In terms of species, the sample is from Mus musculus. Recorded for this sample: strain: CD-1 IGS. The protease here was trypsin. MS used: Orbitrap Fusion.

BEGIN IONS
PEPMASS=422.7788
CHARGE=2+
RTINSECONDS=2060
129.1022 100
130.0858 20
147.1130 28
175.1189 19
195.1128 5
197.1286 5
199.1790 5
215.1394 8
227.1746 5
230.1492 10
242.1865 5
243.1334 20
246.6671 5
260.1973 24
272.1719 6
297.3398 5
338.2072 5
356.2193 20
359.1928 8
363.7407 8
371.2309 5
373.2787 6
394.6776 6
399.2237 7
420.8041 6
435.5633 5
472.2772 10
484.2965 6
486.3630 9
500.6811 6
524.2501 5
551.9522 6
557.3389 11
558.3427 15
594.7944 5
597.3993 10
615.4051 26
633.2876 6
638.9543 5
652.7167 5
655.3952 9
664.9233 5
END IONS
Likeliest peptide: TKEILLK (more likely than not, 80%); something else (less likely, 20%)
Fragment ions:
- 147.11: y1
- 260.20: y2
- 373.28: y3
- 486.36: y4
- 615.41: y5
- 230.15: b2
- 359.19: b3
- 472.28: b4
- 129.10: y1-H2O
- 130.09: y1-NH3
- 242.19: y2-H2O
- 597.40: y5-H2O
- 363.74: y6-NH3++
- 338.21: int EIL-H2O
- 356.22: int EIL
- 371.23: int KEI